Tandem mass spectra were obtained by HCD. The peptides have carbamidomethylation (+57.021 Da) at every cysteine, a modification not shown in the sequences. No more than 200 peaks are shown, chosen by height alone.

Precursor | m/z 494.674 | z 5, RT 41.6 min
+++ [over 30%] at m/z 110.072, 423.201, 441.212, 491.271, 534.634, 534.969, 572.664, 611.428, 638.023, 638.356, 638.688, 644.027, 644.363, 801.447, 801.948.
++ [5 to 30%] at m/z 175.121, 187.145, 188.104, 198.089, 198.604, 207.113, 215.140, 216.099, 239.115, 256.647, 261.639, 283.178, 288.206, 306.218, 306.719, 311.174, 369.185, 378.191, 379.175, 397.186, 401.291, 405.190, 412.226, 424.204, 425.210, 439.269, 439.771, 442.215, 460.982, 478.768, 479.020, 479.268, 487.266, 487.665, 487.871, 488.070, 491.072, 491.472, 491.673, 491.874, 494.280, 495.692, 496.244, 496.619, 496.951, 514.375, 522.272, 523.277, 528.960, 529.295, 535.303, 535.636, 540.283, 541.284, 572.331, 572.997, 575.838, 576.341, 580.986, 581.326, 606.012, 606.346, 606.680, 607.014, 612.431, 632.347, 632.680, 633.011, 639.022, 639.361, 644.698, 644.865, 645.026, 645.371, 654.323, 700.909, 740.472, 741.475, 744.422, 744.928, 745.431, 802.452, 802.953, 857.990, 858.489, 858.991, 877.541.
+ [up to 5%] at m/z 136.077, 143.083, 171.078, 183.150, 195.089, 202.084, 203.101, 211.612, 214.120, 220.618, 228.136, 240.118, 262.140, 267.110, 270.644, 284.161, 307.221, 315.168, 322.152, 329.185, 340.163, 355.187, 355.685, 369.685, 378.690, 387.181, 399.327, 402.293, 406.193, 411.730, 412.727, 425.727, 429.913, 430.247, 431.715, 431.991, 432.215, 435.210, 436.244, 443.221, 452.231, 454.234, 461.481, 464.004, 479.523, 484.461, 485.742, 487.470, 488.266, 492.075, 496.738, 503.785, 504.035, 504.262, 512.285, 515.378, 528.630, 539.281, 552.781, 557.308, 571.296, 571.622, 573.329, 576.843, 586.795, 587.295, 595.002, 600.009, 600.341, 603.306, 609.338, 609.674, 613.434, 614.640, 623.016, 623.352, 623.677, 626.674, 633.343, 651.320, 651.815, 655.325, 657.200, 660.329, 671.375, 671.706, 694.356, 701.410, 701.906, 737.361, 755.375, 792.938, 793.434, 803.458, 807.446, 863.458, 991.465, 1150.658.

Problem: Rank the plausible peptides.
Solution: HTTTVNTINSIHSSVHEPLLIR
Probability: 99%

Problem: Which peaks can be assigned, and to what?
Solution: 110.07 -> immonium H | 175.12 -> y1+ | 187.15 -> int. TI-CO | 188.10 -> int. NT-CO | 198.09 -> int. NT-H2O | 202.08 -> int. NS | 214.12 -> int. VN | 215.14 -> int. TI | 216.10 -> int. NT | 228.14 -> int. IN | 239.12 -> b2+ | 240.12 -> b2+ isotope | 261.64 -> b5-H2O++ | 262.14 -> b5-H2O++ isotope | 267.11 -> int. HE | 270.64 -> b5++ | 288.21 -> y2+ | 306.22 -> y5++ | 306.72 -> y5++ isotope | 307.22 -> y5++ 2nd isotope | 311.17 -> int. NTI-H2O | 315.17 -> int. TVN | 322.15 -> b3-H2O+ | 329.19 -> int. NTI | 340.16 -> b3+ | 369.19 -> b7-H2O++ | 369.69 -> b7-H2O++ isotope | 378.19 -> b7++ | 378.69 -> b7++ isotope | 401.29 -> y3+ | 402.29 -> y3+ isotope | 423.20 -> b4-H2O+ | 424.20 -> b4-H2O+ isotope | 425.21 -> b4-H2O+ 2nd isotope | 425.73 -> b8-H2O++ | 429.91 -> y11+++ | 430.25 -> y11+++ isotope | 439.27 -> y7++ | 439.77 -> y7++ isotope | 441.21 -> b4+ | 442.22 -> b4+ isotope | 443.22 -> b4+ 2nd isotope | 452.23 -> int. NSIH | 491.07 -> prec-H2O^5 | 491.27 -> prec-NH3^5 | 491.47 -> prec-NH3^5 isotope | 491.67 -> prec-NH3^5 2nd isotope | 491.87 -> prec-NH3^5 3rd isotope | 496.62 -> y13+++ | 496.95 -> y13+++ isotope | 512.29 -> a5+ | 514.38 -> y4+ | 515.38 -> y4+ isotope | 522.27 -> b5-H2O+ | 523.28 -> b5-H2O+ isotope | 534.63 -> y14+++ | 534.97 -> y14+++ isotope | 535.30 -> y14+++ 2nd isotope | 535.64 -> y14+++ 3rd isotope | 540.28 -> b5+ | 541.28 -> b5+ isotope | 572.33 -> y15+++ | 572.66 -> y15+++ isotope | 573.00 -> y15+++ 2nd isotope | 573.33 -> y15+++ 3rd isotope | 575.84 -> y10++ | 576.34 -> y10++ isotope | 576.84 -> y10++ 2nd isotope | 606.01 -> y16+++ | 606.35 -> y16+++ isotope | 606.68 -> y16+++ 2nd isotope | 607.01 -> y16+++ 3rd isotope | 611.43 -> y5+ | 612.43 -> y5+ isotope | 613.43 -> y5+ 2nd isotope | 644.03 -> y17+++ | 644.36 -> y11++ | 644.87 -> y11++ isotope | 645.37 -> y11++ 2nd isotope | 654.32 -> b6+ | 655.33 -> b6+ isotope | 700.91 -> y12++ | 701.41 -> y12++ isotope | 701.91 -> y12++ 2nd isotope | 737.36 -> b7-H2O+ | 740.47 -> y6+ | 741.48 -> y6+ isotope | 744.42 -> y13++ | 744.93 -> y13++ isotope | 745.43 -> y13++ 2nd isotope | 755.38 -> b7+ | 792.94 -> y14-NH3++ | 793.43 -> y14-NH3++ isotope | 801.45 -> y14++ | 801.95 -> y14++ isotope | 802.45 -> y14++ 2nd isotope | 802.95 -> y14++ 3rd isotope | 857.99 -> y15++ | 858.49 -> y15++ isotope | 858.99 -> y15++ 2nd isotope | 1150.66 -> y10+

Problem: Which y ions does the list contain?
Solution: y1, y2, y3, y4, y5, y6, y7, y10, y11, y12, y13, y14, y15, y16 and y17.